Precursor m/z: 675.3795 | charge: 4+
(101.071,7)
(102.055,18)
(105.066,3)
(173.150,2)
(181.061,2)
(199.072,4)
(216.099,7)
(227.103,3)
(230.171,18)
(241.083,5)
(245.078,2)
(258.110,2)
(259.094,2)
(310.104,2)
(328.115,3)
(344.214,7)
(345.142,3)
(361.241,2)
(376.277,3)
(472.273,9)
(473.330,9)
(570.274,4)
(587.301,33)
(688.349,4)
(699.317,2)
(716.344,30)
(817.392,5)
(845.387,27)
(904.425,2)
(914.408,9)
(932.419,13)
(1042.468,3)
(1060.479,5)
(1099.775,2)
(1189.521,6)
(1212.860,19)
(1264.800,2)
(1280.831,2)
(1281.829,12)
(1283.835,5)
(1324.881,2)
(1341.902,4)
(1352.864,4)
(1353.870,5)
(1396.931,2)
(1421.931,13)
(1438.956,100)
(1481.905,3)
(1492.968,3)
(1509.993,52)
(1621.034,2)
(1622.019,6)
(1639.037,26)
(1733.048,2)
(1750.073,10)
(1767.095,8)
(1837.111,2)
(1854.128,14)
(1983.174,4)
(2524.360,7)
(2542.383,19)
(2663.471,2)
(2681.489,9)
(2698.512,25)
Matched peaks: 376.277 y1 +K(tmt) | 473.330 y2 +P | 1099.775 y5 +LK(tmt)R | 1212.860 y6 +L | 1341.902 y7 +E | 1438.956 y8 +P | 1509.993 y9 +A | 1639.037 y10 +E | 1767.095 y11 +Q | 1854.128 y12 +S | 1983.174 y13 +E | 344.214 b1 +(tmt)-N | 472.273 b2 +Q | 587.301 b3 +D | 716.344 b4 +E | 845.387 b5 +E | 932.419 b6 +S | 1060.479 b7 +Q | 1189.521 b8 +E | 1324.881 y7-NH3 | 1421.931 y8-NH3 | 1492.968 y9-NH3 | 1621.034 y10-H2O | 1622.019 y10-NH3 | 1750.073 y11-NH3 | 1837.111 y12-NH3 | 570.274 b3-NH3 | 699.317 b4-NH3 | 914.408 b6-H2O | 1042.468 b7-H2O | 688.349 a4 | 817.392 a5 | 904.425 a6 | 2698.512 precursor | 216.099 internal SQ | 227.103 internal PE | 241.083 internal EE-H2O | 245.078 internal DE | 258.110 internal QE | 259.094 internal EE | 345.142 internal ESQ | 101.071 imm(Q) | 102.055 imm(E) | 230.171 whole tag
Best match: (tmt)-NQDEESQEAPELLK(tmt)RPK(tmt)
Assignment confidence: very high
Modifications: a TMT 6/10/11-plex tag on the N-terminus, a TMT 6/10/11-plex tag on K14 and a TMT 6/10/11-plex tag on K17
Chemical formula: C108[13C]12H199N28[15N]3O38
Monoisotopic mass: 2697.4906 Da
Precursor error: -0.6 ppm
Explained intensity: 85%
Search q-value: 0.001
Protein: ATP-binding cassette sub-family F member 1 (ABCF1, Q8NE71)
Location: 590-606
Stretches of unproven order: L13-R15

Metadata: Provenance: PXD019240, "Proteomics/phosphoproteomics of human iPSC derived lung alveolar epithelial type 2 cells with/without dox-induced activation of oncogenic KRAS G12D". The specimen is from Homo sapiens. The digestion used trypsin. Mass spectrometer used: Q Exactive HF-X. Charge deconvolution was applied to those fragments whose charge was readable.